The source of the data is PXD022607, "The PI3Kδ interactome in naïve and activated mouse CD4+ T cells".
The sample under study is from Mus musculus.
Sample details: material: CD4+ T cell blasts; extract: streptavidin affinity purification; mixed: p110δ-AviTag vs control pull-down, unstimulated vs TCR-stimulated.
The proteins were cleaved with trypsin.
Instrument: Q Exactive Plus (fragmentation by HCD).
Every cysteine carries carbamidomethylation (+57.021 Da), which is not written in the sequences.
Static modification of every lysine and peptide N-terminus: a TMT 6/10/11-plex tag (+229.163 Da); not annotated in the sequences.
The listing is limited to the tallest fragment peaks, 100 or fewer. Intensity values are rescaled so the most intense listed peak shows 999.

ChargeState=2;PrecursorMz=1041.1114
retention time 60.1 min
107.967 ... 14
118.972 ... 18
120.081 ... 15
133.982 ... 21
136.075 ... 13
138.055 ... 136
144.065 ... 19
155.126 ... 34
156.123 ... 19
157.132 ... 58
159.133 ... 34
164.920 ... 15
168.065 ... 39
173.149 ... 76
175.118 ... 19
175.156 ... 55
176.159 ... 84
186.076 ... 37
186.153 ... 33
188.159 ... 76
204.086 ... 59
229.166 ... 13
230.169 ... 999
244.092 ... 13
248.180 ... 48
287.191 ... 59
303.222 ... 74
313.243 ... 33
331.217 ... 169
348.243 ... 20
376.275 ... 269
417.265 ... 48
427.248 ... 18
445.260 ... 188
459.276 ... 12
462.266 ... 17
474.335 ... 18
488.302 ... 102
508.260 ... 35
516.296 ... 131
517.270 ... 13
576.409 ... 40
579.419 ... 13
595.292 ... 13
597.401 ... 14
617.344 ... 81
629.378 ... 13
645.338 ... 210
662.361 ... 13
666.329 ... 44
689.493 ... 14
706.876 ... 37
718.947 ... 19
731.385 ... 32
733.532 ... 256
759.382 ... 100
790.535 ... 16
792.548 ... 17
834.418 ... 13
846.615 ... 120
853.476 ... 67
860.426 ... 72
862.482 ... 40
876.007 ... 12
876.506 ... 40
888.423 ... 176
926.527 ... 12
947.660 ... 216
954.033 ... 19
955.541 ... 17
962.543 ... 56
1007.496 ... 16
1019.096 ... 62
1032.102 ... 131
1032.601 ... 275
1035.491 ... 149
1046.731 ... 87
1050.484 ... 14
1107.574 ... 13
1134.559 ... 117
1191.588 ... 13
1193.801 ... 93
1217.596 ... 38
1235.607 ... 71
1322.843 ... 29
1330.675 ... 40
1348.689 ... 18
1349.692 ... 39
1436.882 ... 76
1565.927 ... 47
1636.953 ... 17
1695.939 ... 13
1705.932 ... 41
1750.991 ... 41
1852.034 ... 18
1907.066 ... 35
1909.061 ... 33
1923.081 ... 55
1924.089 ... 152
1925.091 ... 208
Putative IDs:
1) TNAENEFVTIKK, 0.99
PTMs: only the fixed ones
Elemental formula: C85[13C]12H160N19[15N]3O27
Theoretical neutral mass: 2080.2137 Da
Error: -2.6 ppm
Explained intensity: 68%
What each peak is:
120.08,F immonium
230.17,cleaved tag
244.09,internal-EN
303.22,a1
331.22,b1
376.28,y1
417.27,a2
427.25,b2-H2O
445.26,b2
488.30,a3
516.30,b3
597.40,y6++
617.34,a4
645.34,b4
718.95,y8++
731.39,a5
733.53,y2
759.38,b5
846.62,y3
853.48,b11++
860.43,a6
876.01,y11++
888.42,b6
947.66,y4
1007.50,a7
1032.10,precursor-H2O++
1032.60,precursor-NH3++
1035.49,b7
1046.73,y5
1134.56,b8
1193.80,y6
1217.60,b9-H2O
1235.61,b9
1322.84,y7
1330.68,b10-H2O
1348.69,b10
1436.88,y8
1565.93,y9
1636.95,y10
1705.93,b11
1750.99,y11